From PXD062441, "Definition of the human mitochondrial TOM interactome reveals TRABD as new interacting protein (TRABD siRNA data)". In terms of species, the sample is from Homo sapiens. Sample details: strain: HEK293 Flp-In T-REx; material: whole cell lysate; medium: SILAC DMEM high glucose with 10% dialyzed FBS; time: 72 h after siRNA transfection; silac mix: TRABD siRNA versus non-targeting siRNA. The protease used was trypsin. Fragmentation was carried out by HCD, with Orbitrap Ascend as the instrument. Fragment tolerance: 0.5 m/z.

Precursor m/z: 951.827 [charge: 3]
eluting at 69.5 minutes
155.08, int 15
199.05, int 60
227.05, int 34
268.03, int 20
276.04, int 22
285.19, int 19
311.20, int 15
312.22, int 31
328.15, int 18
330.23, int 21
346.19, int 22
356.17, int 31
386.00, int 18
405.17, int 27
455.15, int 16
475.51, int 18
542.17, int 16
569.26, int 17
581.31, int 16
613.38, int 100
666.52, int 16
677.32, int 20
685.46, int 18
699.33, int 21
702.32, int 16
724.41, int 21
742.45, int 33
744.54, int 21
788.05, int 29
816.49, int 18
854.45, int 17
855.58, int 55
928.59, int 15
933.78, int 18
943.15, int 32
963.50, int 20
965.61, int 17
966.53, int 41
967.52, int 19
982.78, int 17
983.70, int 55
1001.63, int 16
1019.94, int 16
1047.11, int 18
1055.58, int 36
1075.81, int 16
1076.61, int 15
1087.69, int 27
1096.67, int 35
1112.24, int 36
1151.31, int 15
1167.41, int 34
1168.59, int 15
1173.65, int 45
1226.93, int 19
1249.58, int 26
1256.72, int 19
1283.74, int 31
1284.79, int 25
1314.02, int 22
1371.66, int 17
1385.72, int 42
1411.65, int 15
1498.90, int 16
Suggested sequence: LLEFQLALK[+8.0142]DC[+57.0215]EEC[+57.0215]IQLEPTFIK[+8.0142]
Probability correct: 99%
Theoretical neutral mass: 2852.4675 Da
Backbone bonds with an ion: 14 of 22
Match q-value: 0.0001
Source protein: Stress-induced-phosphoprotein 1 (STIP1, P31948)
Position in protein: 407-429
Organism: Homo sapiens
Stretches of unproven order: F4-Q5, K9-E12, P19-I22
Peak assignments: 155.08 (y1); 199.05 (a2); 227.05 (b2); 328.15 (a3); 356.17 (b3); 613.38 (y5); 724.41 (y6-18); 742.45 (y6); 744.54 (b6); 855.58 (y7); 928.59 (b8); 963.50 (y15^2+); 965.61 (y8-18); 966.53 (y8-17); 967.52 (y8-17 iso1); 983.70 (y8); 1019.94 (y16^2+); 1055.58 (y17^2+); 1096.67 (y9); 1112.24 (y18^2+); 1249.58 (y20^2+); 1256.72 (y10); 1314.02 (y21^2+); 1385.72 (y11)